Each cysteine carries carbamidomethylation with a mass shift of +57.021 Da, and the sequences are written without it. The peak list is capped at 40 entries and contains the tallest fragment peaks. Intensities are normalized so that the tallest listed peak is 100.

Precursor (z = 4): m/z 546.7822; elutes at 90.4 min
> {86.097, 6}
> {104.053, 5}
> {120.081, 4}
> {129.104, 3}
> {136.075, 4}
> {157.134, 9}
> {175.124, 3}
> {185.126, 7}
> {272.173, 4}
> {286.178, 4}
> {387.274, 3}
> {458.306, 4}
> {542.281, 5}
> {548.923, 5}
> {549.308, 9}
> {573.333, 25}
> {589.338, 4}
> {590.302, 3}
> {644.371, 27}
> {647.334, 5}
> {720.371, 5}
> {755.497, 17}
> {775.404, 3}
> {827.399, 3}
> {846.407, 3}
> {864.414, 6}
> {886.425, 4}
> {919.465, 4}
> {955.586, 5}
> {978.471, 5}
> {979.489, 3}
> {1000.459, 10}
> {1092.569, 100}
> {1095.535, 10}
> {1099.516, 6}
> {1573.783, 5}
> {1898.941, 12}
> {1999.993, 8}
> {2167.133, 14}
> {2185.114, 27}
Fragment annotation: 1898.941 y16, 1000.459 y8, 157.134 a2, 1999.993 y17, 185.126 b2, 1099.516 y9, 86.097 L/I immonium, 542.281 precursor-H2O^4+, 1573.783 y13, 104.053 M immonium, 120.081 F immonium, 286.178 b3
Top hit: ALTPEVFAQKVDAEMEHLR [0.90]
PTMs: none
Elemental formula: C96H154N26O30S
Monoisotopic mass: 2183.1045 Da
Precursor mass error: -2.2 ppm
Share of listed intensity explained: 21%
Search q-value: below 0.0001
Measured neutral mass: 2183.100 Da
Order not shown by the fragments: A1-L2, P4-V6, F7-K10, D12-R19

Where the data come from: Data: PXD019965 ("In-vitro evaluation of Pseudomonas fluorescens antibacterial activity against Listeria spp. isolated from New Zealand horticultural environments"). The origin of the sample is Pseudomonas fluorescens. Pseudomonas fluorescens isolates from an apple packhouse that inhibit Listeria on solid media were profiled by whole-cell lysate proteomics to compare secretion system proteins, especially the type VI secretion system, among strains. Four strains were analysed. Sample details: material: cells; medium: BHI broth; time: 24 h growth; extract: whole-cell lysate, tryptic digest. Digest: trypsin. The mass spectrometer was TripleTOF 6600.